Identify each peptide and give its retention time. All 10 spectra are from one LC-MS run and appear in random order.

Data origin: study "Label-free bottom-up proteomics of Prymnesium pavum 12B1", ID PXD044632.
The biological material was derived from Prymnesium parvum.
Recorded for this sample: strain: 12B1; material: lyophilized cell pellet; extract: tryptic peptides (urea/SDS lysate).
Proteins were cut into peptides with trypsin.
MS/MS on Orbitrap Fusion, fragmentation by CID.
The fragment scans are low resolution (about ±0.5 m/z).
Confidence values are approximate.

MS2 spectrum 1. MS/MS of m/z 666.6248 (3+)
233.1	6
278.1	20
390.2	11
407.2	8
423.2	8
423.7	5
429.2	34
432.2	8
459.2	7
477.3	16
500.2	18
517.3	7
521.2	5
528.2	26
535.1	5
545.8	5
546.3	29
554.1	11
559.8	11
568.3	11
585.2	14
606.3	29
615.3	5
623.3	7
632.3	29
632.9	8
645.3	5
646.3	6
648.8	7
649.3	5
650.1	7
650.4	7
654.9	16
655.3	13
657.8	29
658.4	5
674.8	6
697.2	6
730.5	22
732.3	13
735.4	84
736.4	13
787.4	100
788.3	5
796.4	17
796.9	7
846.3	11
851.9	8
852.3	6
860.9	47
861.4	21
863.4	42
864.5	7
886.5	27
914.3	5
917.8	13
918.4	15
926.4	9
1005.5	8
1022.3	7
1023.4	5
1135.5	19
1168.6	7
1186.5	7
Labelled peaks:
m/z 477.3: y4
m/z 606.3: y5
m/z 735.4: y6
m/z 863.4: y7
m/z 432.2: y7 2+
m/z 546.3: y9 2+
m/z 674.8: y11 2+
m/z 732.3: y12 2+
m/z 860.9: y14 2+
m/z 918.4: y15 2+
m/z 278.1: b2
m/z 407.2: b3
m/z 535.1: b4
m/z 1022.3: b8
m/z 1135.5: b9
m/z 568.3: b9 2+
m/z 926.4: b15 2+
m/z 459.2: y4-H2O
m/z 846.3: y7-NH3
m/z 787.4: y13-H2O 2+
m/z 851.9: y14-H2O 2+
m/z 623.3: b10-H2O 2+
m/z 390.2: y3 or b3-NH3
m/z 632.3: b5-H2O or b10 2+
m/z 736.4: y6 M+1
m/z 864.5: y7 M+1
m/z 1023.4: b8 M+1
Likeliest peptide: YNEQDKEDLQEESGWK (0.99)
Elution time: 56.2 minutes

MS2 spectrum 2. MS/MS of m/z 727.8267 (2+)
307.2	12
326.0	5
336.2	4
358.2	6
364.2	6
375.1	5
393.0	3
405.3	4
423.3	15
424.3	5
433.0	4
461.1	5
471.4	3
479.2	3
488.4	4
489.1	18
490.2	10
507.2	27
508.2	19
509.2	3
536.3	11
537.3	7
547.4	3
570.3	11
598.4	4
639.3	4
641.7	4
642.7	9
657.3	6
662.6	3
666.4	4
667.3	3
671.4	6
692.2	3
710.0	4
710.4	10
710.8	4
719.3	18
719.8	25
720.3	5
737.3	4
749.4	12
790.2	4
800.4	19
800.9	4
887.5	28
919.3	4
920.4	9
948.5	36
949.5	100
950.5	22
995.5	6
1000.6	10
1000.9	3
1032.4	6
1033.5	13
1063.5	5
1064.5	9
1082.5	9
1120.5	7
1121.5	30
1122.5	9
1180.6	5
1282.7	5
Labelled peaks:
m/z 423.3: y3
m/z 536.3: y4
m/z 948.5: y8
m/z 1063.5: y9
m/z 1120.5: y10
m/z 507.2: b6
m/z 719.3: b8
m/z 790.2: b9
m/z 919.3: b10
m/z 1032.4: b11
m/z 405.3: y3-H2O
m/z 489.1: b6-H2O
m/z 307.2: a4
m/z 364.2: a5
m/z 479.2: a6
m/z 424.3: y3 M+1
Likeliest peptide: GGGYGDPDAELFTR (0.99)
Elution time: 79.4 minutes

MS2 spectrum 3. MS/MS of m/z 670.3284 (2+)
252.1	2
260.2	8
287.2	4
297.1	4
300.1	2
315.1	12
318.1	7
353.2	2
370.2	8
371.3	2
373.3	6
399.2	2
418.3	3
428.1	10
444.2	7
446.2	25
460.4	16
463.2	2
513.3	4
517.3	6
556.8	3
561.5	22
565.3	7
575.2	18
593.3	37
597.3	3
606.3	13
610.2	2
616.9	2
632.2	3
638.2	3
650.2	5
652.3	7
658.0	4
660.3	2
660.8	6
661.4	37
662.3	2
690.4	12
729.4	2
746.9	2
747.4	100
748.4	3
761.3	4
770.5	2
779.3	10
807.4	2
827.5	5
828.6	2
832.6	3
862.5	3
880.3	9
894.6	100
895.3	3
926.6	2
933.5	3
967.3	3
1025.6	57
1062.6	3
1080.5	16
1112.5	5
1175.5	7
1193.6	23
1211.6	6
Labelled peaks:
m/z 260.2: y2
m/z 373.3: y3
m/z 460.4: y4
m/z 561.5: y5
m/z 690.4: y6
m/z 747.4: y7
m/z 894.6: y8
m/z 1025.6: y9
m/z 513.3: y9 2+
m/z 1211.6: y11
m/z 606.3: y11 2+
m/z 315.1: b4
m/z 446.2: b5
m/z 593.3: b6
m/z 650.2: b7
m/z 779.3: b8
m/z 880.3: b9
m/z 967.3: b10
m/z 1080.5: b11
m/z 1193.6: b12
m/z 729.4: y7-H2O
m/z 297.1: b4-H2O
m/z 428.1: b5-H2O
m/z 575.2: b6-H2O
m/z 632.2: b7-H2O
m/z 761.3: b8-H2O
m/z 1175.5: b12-H2O
m/z 287.2: a4
m/z 418.3: a5
m/z 565.3: a6
m/z 661.4: precursor-H2O 2+
m/z 748.4: y7 M+1
Likeliest peptide: GAGEMFGETSLLK (0.99)
Elution time: 87.5 minutes

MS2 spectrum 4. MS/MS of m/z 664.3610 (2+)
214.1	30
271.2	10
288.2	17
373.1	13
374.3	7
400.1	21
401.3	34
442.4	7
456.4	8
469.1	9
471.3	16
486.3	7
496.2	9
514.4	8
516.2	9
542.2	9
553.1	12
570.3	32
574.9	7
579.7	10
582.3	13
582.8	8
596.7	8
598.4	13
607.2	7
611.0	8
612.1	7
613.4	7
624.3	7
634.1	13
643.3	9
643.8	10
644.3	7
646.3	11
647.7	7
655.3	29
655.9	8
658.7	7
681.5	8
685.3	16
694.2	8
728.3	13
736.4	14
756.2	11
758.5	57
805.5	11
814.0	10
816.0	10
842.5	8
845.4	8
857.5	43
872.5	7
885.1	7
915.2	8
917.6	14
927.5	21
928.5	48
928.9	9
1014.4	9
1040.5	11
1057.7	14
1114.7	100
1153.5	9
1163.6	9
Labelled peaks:
m/z 288.2: y2
m/z 401.3: y3
m/z 514.4: y4
m/z 643.3: y5
m/z 758.5: y6
m/z 857.5: y7
m/z 928.5: y8
m/z 1057.7: y9
m/z 1114.7: y10
m/z 214.1: b2
m/z 271.2: b3
m/z 400.1: b4
m/z 471.3: b5
m/z 570.3: b6
m/z 685.3: b7
m/z 927.5: b9
m/z 1040.5: b10
m/z 1153.5: b11
m/z 655.3: precursor-H2O 2+
Likeliest peptide: NVGEAVDELLLR (0.99)
Elution time: 102.6 minutes

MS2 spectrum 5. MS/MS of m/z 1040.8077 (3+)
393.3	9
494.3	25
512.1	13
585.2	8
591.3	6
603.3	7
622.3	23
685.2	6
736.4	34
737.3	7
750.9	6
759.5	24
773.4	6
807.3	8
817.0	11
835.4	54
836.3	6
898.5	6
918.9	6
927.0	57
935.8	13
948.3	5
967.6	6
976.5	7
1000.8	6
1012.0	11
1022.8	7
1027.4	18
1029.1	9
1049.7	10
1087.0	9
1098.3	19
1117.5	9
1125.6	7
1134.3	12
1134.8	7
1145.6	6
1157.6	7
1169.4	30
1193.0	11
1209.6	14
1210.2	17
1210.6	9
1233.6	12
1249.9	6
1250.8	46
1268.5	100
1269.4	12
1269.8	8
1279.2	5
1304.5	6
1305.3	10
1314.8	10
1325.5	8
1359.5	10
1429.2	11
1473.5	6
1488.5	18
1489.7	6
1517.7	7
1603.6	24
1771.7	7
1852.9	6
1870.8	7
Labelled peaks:
m/z 393.3: y3
m/z 494.3: y4
m/z 622.3: y6
m/z 736.4: y7
m/z 835.4: y8
m/z 1049.7: y10
m/z 1250.8: y12
m/z 1517.7: y15
m/z 759.5: y15 2+
m/z 817.0: y16 2+
m/z 898.5: y17 2+
m/z 1852.9: y18
m/z 927.0: y18 2+
m/z 976.5: y19 2+
m/z 1012.0: y20 2+
m/z 1157.6: y23 2+
m/z 512.1: b4
m/z 807.3: b7
m/z 1098.3: b10
m/z 1169.4: b11
m/z 585.2: b11 2+
m/z 1268.5: b12
m/z 1325.5: b13
m/z 1488.5: b14
m/z 1603.6: b15
m/z 1771.7: b17
m/z 1870.8: b18
m/z 935.8: b18 2+
m/z 1087.0: b21 2+
m/z 1193.0: b23 2+
m/z 1249.9: b24 2+
m/z 1473.5: b29 2+
m/z 1145.6: y11-H2O
m/z 1233.6: y12-NH3
m/z 967.6: y19-H2O 2+
m/z 1429.2: b28-H2O 2+
m/z 1027.4: b9 or b20-H2O 2+
m/z 1305.3: y26 2+ or b26-H2O 2+
m/z 737.3: y7 M+1
m/z 1269.4: b12 M+1
m/z 1489.7: b14 M+1
Likeliest peptide: GC(+57.02)M(+15.99)M(+15.99)PPTGYAAVGYDPAVSNTIVNGATFAR (0.99)
Elution time: 101.5 minutes

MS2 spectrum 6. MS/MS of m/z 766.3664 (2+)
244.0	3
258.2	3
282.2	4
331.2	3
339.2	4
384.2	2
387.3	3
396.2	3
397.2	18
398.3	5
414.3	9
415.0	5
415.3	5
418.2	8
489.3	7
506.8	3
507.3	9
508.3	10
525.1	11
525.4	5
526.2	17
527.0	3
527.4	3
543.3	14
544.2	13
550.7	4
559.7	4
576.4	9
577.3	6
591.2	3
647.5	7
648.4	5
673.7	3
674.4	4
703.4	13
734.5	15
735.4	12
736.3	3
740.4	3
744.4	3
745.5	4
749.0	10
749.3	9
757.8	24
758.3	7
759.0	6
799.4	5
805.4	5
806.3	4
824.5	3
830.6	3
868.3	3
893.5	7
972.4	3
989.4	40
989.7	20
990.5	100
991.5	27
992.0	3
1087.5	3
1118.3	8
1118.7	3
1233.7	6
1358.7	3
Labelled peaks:
m/z 331.2: y3
m/z 418.2: y4
m/z 489.3: y5
m/z 576.4: y6
m/z 647.5: y7
m/z 734.5: y8
m/z 805.4: y9
m/z 989.4: y11
m/z 543.3: b5
m/z 282.2: b3-H2O
m/z 397.2: b4-H2O
m/z 525.1: b5-H2O
m/z 526.2: b5-NH3
m/z 868.3: b9-NH3
m/z 387.3: a4
m/z 398.3: b4-H2O M+1
Likeliest peptide: EGLDQPSASASASGVR (0.99)
Elution time: 44.0 minutes

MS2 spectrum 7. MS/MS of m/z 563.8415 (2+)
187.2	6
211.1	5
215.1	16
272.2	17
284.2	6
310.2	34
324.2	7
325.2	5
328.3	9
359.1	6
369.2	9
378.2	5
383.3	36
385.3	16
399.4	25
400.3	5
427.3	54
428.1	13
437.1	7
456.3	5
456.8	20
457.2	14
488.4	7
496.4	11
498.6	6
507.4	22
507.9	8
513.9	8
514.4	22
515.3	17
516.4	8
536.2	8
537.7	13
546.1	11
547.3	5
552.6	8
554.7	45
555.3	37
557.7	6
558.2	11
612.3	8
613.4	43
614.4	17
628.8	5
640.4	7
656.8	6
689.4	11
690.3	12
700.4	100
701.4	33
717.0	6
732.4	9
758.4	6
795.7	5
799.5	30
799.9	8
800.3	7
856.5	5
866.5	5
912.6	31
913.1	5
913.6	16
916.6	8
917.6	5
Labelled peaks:
m/z 516.4: y4
m/z 613.4: y5
m/z 700.4: y6
m/z 799.5: y7
m/z 912.6: y8
m/z 456.8: y8 2+
m/z 507.4: y9 2+
m/z 215.1: b2
m/z 328.3: b3
m/z 427.3: b4
m/z 514.4: b5
m/z 310.2: b3-H2O
m/z 496.4: b5-H2O
m/z 187.2: a2
m/z 399.4: a4
m/z 554.7: precursor-H2O 2+
m/z 614.4: y5 M+1
m/z 701.4: y6 M+1
Likeliest peptide: LTLVSPEVLR (0.99)
Elution time: 85.7 minutes

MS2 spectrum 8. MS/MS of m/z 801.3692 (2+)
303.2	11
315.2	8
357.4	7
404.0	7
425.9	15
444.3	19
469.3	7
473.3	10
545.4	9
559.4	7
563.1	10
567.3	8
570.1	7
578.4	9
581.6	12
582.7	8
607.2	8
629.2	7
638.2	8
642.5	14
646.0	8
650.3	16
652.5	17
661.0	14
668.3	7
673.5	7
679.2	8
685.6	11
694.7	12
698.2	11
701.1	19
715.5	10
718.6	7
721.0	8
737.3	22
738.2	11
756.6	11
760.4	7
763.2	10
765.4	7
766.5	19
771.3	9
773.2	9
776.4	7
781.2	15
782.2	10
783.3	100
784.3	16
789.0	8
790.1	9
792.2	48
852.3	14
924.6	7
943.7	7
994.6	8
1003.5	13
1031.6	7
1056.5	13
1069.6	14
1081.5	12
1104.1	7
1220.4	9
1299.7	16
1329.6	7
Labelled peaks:
m/z 303.2: y2
m/z 581.6: y4
m/z 652.5: y5
m/z 852.3: y7
m/z 994.6: y9
m/z 1081.5: y10
m/z 1299.7: b14
m/z 1003.5: b12-H2O
m/z 792.2: precursor-H2O 2+
Likeliest peptide: ASSTSSSAAEAAYDKR (0.99)
Elution time: 29.1 minutes

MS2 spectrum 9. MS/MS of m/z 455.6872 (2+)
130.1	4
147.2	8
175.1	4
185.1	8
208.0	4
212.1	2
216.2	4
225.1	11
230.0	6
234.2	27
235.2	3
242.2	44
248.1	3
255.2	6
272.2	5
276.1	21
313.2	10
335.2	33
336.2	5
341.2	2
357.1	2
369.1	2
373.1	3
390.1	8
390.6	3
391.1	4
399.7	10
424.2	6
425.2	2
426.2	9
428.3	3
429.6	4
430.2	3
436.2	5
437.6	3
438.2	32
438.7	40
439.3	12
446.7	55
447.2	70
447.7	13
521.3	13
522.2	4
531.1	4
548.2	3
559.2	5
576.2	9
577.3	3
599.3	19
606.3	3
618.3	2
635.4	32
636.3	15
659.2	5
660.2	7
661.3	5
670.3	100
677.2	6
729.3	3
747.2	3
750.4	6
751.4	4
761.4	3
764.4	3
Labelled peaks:
m/z 147.2: y1
m/z 234.2: y2
m/z 335.2: y3
m/z 521.3: y4
m/z 635.4: y5
m/z 750.4: y6
m/z 276.1: b2
m/z 390.1: b3
m/z 576.2: b4
m/z 677.2: b5
m/z 764.4: b6
m/z 130.1: y1-NH3
m/z 216.2: y2-H2O
m/z 618.3: y5-NH3
m/z 373.1: b3-NH3
m/z 559.2: b4-NH3
m/z 659.2: b5-H2O
m/z 660.2: b5-NH3
m/z 747.2: b6-NH3
m/z 248.1: a2
m/z 548.2: a4
m/z 447.2: precursor-H2O 2+
m/z 522.2: y4 M+1
m/z 577.3: b4 M+1
m/z 636.3: y5 M+1
m/z 751.4: y6 M+1
Likeliest peptide: C(+57.02)DNWTSK (0.99)
Elution time: 19.2 minutes

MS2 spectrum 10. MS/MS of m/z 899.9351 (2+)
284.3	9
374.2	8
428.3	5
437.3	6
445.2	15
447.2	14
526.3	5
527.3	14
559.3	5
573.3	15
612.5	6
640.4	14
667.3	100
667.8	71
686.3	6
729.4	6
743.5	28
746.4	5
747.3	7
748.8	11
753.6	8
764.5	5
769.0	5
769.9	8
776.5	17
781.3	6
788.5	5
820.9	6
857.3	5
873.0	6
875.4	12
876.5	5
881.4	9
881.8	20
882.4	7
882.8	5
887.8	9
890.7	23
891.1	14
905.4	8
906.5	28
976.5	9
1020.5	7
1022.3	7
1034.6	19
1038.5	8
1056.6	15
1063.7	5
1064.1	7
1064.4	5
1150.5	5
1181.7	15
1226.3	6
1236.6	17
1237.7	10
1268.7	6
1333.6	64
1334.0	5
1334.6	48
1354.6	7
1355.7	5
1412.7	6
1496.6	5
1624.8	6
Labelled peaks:
m/z 374.2: y3
m/z 445.2: y4
m/z 573.3: y5
m/z 686.3: y6
m/z 743.5: y7
m/z 906.5: y8
m/z 1034.6: y9
m/z 1181.7: y10
m/z 1268.7: y11
m/z 1412.7: y13
m/z 764.5: y14 2+
m/z 1056.6: b10
m/z 1354.6: b13
m/z 1624.8: b16
m/z 428.3: y4-NH3
m/z 747.3: b8-H2O
m/z 875.4: b9-H2O
m/z 1038.5: b10-H2O
m/z 891.1: precursor-H2O 2+
Likeliest peptide: SALDGSSFQYGLQAAQR (0.99)
Elution time: 84.6 minutes